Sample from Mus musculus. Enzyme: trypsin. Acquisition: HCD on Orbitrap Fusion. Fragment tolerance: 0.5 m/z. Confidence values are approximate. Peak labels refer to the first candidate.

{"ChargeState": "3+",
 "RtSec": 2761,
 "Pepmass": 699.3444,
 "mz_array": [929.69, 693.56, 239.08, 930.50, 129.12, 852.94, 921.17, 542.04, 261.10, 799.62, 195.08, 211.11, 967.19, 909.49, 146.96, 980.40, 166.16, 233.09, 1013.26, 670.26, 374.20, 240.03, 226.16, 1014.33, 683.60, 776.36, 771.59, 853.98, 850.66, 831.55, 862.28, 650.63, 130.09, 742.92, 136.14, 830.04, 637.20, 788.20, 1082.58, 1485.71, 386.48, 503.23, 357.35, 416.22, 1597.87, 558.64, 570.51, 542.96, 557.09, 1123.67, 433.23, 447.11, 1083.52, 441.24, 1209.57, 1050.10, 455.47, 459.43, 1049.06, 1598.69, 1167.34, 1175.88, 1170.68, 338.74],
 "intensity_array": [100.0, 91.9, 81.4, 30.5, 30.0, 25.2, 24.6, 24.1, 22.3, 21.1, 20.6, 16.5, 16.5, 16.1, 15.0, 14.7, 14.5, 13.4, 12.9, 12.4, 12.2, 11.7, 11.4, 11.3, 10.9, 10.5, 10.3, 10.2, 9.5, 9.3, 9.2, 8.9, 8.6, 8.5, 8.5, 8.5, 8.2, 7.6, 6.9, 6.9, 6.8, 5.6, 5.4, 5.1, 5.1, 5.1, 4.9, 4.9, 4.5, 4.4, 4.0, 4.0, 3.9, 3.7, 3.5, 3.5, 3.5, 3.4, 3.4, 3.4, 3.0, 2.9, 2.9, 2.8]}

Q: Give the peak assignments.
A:
  146.96 y1
  261.10 y2
  374.20 y3
  503.23 y4
  1082.58 y8
  542.04 y8²⁺
  1597.87 y13
  799.62 y13²⁺
  929.69 y15²⁺
  980.40 y16²⁺
  239.08 b2
  670.26 b6
  862.28 b14²⁺
  650.63 b16³⁺
  129.12 y1-H2O
  441.24 b8-H2O²⁺
  852.94 b14-H2O²⁺
  909.49 b15-H2O²⁺
  211.11 a2
  693.56 precursor-H2O³⁺
  136.14 imm(Y)
  1083.52 y8 iso1
  1598.69 y13 iso1

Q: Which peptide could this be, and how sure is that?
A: HTPYGNQTDYRIFELNK (firm, 99%)

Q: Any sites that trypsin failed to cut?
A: Number missed: 1, directly after R11.

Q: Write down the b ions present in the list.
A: b2, b6, b14 and b16.

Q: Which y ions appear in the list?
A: y1, y2, y3, y4, y8, y13, y15 and y16.